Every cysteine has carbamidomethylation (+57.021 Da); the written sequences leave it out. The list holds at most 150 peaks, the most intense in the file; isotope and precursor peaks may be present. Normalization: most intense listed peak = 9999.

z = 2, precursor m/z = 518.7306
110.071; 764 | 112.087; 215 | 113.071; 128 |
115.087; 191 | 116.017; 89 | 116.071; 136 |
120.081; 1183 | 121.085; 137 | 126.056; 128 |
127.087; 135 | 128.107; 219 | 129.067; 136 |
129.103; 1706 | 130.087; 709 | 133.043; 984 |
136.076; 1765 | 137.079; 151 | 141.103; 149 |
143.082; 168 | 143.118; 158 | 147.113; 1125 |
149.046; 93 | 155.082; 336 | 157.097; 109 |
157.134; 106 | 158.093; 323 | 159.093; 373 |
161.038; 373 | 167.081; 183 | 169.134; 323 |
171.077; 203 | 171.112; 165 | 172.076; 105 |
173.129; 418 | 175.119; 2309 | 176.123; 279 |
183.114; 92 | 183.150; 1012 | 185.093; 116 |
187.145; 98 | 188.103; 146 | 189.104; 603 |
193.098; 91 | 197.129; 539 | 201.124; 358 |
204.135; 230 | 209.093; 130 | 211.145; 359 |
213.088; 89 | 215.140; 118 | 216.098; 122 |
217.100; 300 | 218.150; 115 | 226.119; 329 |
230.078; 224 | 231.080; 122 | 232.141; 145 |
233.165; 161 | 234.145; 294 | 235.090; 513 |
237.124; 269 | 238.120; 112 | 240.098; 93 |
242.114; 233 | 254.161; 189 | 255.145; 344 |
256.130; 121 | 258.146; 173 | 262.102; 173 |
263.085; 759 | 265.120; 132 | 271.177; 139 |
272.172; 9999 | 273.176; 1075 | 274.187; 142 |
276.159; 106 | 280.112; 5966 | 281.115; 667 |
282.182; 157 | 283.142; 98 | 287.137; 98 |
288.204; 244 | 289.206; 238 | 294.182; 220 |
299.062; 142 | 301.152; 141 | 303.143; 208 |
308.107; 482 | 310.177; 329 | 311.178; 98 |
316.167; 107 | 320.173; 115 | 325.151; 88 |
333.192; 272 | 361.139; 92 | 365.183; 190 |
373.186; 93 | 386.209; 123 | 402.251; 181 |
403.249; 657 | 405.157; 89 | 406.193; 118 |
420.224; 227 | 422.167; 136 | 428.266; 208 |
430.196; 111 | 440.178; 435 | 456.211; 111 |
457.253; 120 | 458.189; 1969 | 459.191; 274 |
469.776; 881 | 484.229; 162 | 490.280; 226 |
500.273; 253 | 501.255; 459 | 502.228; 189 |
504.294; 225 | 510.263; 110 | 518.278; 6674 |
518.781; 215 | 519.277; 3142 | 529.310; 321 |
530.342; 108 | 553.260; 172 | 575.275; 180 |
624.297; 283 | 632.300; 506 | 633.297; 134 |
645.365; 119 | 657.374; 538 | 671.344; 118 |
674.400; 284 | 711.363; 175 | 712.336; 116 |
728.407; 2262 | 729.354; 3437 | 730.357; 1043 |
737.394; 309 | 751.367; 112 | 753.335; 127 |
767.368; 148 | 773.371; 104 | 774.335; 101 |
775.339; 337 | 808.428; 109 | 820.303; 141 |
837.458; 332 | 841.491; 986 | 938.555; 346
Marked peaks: 112.087 Imm-R-NH3, 120.081 Imm-F, 121.085 Imm-F 13C, 127.087 internal PG-CO, 133.043 a1, 155.082 internal PG, 158.093 y1-NH3, 175.119 y1, 176.123 y1 13C, 185.093 internal DP-CO, 213.088 internal DP, 242.114 internal PGS, 254.161 y2-H2O, 255.145 y2-NH3, 272.172 y2, 273.176 y2 13C, 280.112 a2, 281.115 a2 13C, 308.107 b2, 361.139 internal GSTD, 365.183 y7++, 405.157 b3, 458.189 internal PGSTD, 459.191 internal PGSTD 13C, 575.275 y5, 632.300 y6, 729.354 y7, 730.357 y7 13C
Best hit: CFPGSTDPR [98%]
Matched intensity: 43%
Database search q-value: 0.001
Neutral mass: 1035.447 Da

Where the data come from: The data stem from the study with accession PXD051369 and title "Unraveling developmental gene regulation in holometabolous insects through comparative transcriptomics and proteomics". Species: Bombyx mori. The proteins had been digested by trypsin. Instrument and fragmentation method: Orbitrap Exploris 480, HCD.